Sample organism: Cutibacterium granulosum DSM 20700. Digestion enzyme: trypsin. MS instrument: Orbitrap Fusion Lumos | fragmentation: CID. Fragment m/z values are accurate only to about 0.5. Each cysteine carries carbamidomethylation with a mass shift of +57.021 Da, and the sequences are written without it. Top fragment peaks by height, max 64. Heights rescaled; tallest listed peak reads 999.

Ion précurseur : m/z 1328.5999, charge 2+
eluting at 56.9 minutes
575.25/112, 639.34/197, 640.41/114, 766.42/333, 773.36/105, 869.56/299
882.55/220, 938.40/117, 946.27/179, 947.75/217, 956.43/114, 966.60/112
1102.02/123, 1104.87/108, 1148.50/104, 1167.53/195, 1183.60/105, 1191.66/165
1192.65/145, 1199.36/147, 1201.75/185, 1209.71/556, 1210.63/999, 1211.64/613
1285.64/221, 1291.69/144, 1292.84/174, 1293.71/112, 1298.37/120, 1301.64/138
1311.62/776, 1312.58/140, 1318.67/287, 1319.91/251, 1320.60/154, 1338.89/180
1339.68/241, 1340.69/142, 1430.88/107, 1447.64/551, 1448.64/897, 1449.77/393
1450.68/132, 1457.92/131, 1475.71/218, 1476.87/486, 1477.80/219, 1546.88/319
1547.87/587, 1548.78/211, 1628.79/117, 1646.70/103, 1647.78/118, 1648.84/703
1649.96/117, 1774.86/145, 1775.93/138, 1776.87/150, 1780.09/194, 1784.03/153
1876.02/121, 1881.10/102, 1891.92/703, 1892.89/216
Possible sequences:
- FLTSSDDGWTAHEPTETYSWTPK | very likely
Modifications: none; Molecular formula: C120H166N28O41; Calculated monoisotopic mass: 2655.1765 Da; Precursor error: +3.3 ppm; Matched intensity: 21%; Cleavages seen: 8 of 22; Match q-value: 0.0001; Stretches of unproven order: F1-D7, G8-W9, P14-E16, Y18-K23
Matched peaks:
1209.71 → y10
1447.64 → b13
766.42 → b7
1546.88 → y13
1318.67 → b12
882.55 → y7
1475.71 → y12
946.27 → y16++
1191.66 → y10-H2O
1774.86 → b16
1775.93 → b16 isotope
1876.02 → b17
1647.78 → y14